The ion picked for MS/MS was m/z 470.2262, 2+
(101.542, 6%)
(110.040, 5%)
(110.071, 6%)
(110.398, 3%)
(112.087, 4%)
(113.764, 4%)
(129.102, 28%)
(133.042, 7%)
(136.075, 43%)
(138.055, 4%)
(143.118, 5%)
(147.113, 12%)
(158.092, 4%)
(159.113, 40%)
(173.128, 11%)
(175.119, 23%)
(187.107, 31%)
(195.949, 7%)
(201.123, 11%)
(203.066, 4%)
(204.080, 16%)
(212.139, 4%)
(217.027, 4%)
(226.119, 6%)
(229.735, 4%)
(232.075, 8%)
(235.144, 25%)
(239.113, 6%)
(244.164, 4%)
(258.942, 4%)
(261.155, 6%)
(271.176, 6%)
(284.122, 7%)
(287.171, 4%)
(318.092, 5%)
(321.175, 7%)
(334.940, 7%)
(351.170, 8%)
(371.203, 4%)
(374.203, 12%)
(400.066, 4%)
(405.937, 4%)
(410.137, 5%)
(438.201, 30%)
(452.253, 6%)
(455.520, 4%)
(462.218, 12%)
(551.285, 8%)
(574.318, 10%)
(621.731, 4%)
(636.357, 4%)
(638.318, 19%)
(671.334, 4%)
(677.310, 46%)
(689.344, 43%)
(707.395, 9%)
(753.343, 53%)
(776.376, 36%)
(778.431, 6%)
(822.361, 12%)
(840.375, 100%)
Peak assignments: 147.113 is y(1) +K; 351.170 is y(3) +GM[Oxidation]; 438.201 is y(4) +S; 551.285 is y(5) +I; 638.318 is y(6) +S; 753.343 is y(7) +D; 840.375 is y(8) +S; 187.107 is b(2) +VS; 129.102 is y(1)-H2O; 287.171 is y(3)-CH4SO; 374.203 is y(4)-CH4SO; 574.318 is y(6)-CH4SO; 689.344 is y(7)-CH4SO; 776.376 is y(8)-CH4SO; 822.361 is y(8)-H2O; 284.122 is b(3)-H2O; 159.113 is a(2)
Ranking: {"VSDSISGM[Oxidation]K": "99%"}
Mods: oxidation on M8; Monoisotopic mass: 938.4379 Da; Matched intensity: 55%; Backbone bonds with an ion: 7 of 8; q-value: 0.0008; Measured neutral mass: 938.438 Da; Order taken from the database: G7-M8

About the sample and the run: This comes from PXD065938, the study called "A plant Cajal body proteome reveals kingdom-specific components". Species: Nicotiana benthamiana. Formaldehyde-fixed leaves; FANS then FAPS of CoilinA-GFP particles, ultracentrifugation; or TurboID biotin labelling with streptavidin enrichment. SDS-PAGE in-gel digestion, C18 StageTips; nanoLC-MS/MS on Exploris 480 (top20 HCD) or Q Exactive HF (top7). The sample: material: leaf nuclear fractions and isolated Cajal bodies; extract: fluorescence-activated sorted nuclei and particles, crosslink reversed; method: label-free, Orbitrap Exploris 480, top20 HCD; pooled peak list. The peptides come from proteins digested with trypsin. These are deconvoluted peaks, so an ion of higher charge, the precursor included, can appear at its 1+ m/z.